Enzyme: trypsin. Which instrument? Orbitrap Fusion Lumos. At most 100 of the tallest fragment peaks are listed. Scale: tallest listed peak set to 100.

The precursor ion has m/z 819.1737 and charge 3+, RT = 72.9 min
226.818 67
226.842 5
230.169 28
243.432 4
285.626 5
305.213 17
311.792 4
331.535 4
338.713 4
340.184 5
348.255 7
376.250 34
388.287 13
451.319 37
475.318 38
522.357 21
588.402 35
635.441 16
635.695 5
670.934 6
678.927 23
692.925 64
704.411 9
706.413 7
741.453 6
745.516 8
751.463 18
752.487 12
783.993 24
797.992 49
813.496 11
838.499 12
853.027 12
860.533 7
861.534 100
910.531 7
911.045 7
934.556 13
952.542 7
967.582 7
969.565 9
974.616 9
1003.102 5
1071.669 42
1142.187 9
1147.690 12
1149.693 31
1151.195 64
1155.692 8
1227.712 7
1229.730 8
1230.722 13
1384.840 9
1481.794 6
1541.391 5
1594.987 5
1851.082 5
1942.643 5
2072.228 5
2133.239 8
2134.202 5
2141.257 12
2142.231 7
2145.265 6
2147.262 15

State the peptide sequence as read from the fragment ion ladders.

The precursor's neutral mass is 2454.499 Da, given m/z 819.1737 and charge 3+.

y-ion series, C-terminus onward, starting at 19.018 (water plus a proton):
y1 451.319: +432.301 = K(+304.21)
y2 522.357: +71.038 = A
y3 635.441: +113.084 = L/I
y5 861.534: +226.093 = a gap (could be E + P, in either order)
y6 974.616: +113.082 = L/I
y7 1071.669: +97.053 = P
MH+ - last y ion: 1383.84 = unidentified residues

b series from the N-terminal end, starting value H+ (1.007):
b1 376.250: +375.243 = A with the terminal +304.21
b2 475.318: +99.068 = V
b3 588.402: +113.084 = L/I
b4 751.463: +163.061 = Y
b5 838.499: +87.036 = S
b6 952.542: +114.043 = N
b7 1384.840: +432.298 = K(+304.21)
b9 1594.987: +210.147 = a gap (could be L/I + P, in either order)

Combined: (tmtpro)-AVLYSNK(tmtpro)PL[226.093 Da]LAK(tmtpro). These steps give only the mass of each gap. Mass does not tell L from I, so L stands for either.

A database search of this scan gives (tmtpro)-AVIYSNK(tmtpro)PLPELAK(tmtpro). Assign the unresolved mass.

Gap 226.093 -> PE (226.095)
The whole peptide comes to 2454.503 Da, against 2454.499 measured.

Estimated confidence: confident
Marked peaks:
305.213: whole tag
340.184: int(LPE)
348.255: a1
376.250: b1
451.319: y1
475.318: b2
522.357: y2
588.402: b3
635.441: y3
692.925: b7(2+)
741.453: b8(2+)
751.463: b4
752.487: y8(2+)
797.992: b9(2+)
813.496: precursor-NH3(3+)
838.499: b5
853.027: y10(2+)
861.534: y5
911.045: b11(2+)
934.556: y11(2+)
952.542: b6
967.582: b12(2+)
974.616: y6
1003.102: b13(2+)
1071.669: y7
1384.840: b7
1594.987: b9
1851.082: y11-NH3